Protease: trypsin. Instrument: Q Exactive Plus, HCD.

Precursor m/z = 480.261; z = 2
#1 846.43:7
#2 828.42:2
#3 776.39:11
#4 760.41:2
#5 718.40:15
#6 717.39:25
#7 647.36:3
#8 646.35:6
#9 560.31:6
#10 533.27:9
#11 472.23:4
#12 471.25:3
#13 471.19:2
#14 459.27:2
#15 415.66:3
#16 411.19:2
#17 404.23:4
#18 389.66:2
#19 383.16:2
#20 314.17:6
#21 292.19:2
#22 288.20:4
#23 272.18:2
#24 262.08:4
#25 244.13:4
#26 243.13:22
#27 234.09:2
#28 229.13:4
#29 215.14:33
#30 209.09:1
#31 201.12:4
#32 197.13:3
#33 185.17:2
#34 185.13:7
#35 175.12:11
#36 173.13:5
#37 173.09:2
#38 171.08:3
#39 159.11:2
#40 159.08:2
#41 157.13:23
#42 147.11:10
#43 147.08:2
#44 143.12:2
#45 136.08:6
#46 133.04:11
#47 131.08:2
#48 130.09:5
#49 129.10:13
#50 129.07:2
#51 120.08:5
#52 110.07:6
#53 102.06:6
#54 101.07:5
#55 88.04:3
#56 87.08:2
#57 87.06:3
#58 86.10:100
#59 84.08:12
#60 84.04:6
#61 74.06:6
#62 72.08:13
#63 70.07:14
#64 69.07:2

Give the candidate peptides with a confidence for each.
1. IEAIETQR	0.99

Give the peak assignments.
86.10,Imm-L/I
215.14,a_2
717.39,y_6
157.13,AI-CO internal
243.13,b_2
175.12,y_1
533.27,y_4
846.43,y_7
185.13,AI internal
314.17,b_3
84.04,Imm-E-H2O
74.06,Imm-T
646.35,y_5
102.06,Imm-E
101.07,Imm-Q
404.23,y_3
828.42,y_7-H2O

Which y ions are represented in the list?
y1, y3, y4, y5, y6 and y7.

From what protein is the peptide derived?
Cilia- and flagella-associated protein 45 (GL50803_0013372, A8BWS4, Giardia intestinalis), residues 69 to 76.